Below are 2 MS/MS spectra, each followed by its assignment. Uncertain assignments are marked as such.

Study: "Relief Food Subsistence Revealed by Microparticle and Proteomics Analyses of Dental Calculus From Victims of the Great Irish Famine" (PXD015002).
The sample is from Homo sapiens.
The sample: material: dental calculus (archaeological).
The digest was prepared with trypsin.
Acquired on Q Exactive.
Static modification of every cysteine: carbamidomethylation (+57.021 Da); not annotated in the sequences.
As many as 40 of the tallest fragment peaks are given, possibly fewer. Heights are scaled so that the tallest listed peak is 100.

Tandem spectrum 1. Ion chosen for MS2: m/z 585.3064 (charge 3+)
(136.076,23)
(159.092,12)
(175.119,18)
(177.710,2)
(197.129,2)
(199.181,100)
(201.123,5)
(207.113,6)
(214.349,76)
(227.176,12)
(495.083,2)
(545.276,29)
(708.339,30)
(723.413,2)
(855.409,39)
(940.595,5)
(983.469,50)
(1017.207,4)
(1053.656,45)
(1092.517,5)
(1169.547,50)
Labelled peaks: {"175.119": "y1", "545.276": "y4", "708.339": "y5", "855.409": "y6", "983.469": "y7", "1169.547": "y8", "227.176": "b2", "199.181": "a2", "136.076": "Y immonium", "159.092": "W immonium"}
Proposed sequence: LLETKWQFYQNQR [very high, 99%]
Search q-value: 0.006
Stretches of unproven order: E3-K5, Q10-Q12

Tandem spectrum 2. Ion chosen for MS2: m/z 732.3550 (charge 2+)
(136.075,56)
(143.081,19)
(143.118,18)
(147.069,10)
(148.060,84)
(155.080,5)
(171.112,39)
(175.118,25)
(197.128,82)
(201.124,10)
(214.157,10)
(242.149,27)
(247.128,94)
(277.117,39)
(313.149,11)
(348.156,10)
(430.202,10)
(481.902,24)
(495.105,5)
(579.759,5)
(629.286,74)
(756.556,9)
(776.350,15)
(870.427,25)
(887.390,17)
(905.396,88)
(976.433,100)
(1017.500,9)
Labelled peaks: no ion series assigned
Proposed sequence: unknown